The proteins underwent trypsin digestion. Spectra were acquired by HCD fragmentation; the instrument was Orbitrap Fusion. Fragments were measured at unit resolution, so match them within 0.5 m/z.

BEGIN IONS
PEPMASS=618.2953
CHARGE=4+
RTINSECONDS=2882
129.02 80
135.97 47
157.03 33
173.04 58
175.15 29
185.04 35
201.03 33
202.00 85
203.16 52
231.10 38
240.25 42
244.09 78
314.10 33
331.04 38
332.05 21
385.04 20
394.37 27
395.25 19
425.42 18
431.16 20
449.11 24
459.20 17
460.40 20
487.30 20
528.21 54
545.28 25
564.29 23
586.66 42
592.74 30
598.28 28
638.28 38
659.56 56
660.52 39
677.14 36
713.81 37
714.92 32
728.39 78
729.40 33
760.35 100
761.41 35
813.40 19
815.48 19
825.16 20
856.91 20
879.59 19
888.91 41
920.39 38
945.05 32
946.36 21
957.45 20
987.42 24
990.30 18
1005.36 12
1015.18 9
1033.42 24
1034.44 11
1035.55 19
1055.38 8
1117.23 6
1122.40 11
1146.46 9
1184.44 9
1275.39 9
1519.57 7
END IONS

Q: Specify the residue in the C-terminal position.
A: Arginine, i.e. R.

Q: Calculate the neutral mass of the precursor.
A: 2469.152 Da. Working: subtract the proton mass 1.00728 from the m/z, then multiply by 4.

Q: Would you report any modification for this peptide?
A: Yes, report oxidation on M10.

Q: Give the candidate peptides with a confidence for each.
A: SNEYSIEKPM(ox)EILDQDKQMR [0.99]

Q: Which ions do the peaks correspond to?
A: 760.35 -> y12++, 202.00 -> b2, 659.56 -> y16+++, 135.97 -> Imm-Y, 888.91 -> y14++, 638.28 -> y10++, 920.39 -> y7, 331.04 -> b3, 677.14 -> y5, 185.04 -> b2-NH3, 157.03 -> y1-H2O, 175.15 -> y1, 598.28 -> b10++, 545.28 -> y4-NH3, 1033.42 -> y8, 946.36 -> b16-NH3++ or b16-H2O++, 815.48 -> y13-H2O++, 1034.44 -> y8 13C, 1275.39 -> y10, 1146.46 -> y9, 1519.57 -> y12

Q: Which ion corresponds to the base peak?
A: The signal at m/z 760.35 corresponds to y12++, namely the last 12 residues (PMEILDQDKQMR), charge 2+.